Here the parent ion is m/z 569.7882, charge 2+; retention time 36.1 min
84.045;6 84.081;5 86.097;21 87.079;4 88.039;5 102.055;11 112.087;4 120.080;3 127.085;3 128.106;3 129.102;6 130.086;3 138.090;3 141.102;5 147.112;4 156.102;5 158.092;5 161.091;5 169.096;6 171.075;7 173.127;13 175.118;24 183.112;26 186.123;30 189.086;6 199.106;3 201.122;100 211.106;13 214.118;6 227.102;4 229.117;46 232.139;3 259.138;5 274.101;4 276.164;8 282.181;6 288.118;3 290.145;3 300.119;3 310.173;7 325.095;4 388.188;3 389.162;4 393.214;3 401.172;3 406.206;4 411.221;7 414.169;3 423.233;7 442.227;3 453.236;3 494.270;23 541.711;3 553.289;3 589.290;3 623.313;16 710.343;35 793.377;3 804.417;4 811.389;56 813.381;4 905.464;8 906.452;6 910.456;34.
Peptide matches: {"EVVTSEAFTR": 0.99}
Mods: none | Molecular formula: C49H79N13O18 | Theoretical neutral mass: 1137.5666 Da | Error: -4.2 ppm | Share of listed intensity explained: 66% | Bonds covered: 8 of 9 | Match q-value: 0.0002 | Species: Nitrospira moscoviensis | Neutral mass: 1137.562 Da | Order taken from the database: E1-V2
Peak labels:
E-H2O immonium: 84.045
a1: 102.055
R-NH3 immonium: 112.087
F immonium: 120.080
y1-NH3: 158.092
internal TS-CO: 161.091
internal TS-H2O: 171.075
y1: 175.118
internal TS: 189.086
a2: 201.122
b2-H2O: 211.106
b2: 229.117
y2-NH3: 259.138
y2: 276.164
internal SEA: 288.118
b3-H2O: 310.173
internal TSEA: 389.162
b4-H2O: 411.221
y3: 423.233
y4: 494.270
y5: 623.313
y6: 710.343
y7-H2O: 793.377
y7: 811.389
y8: 910.456

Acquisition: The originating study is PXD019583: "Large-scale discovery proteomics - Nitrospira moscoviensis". The specimen is from Nitrospira moscoviensis. For digestion, trypsin was used. Spectra were acquired on Q Exactive.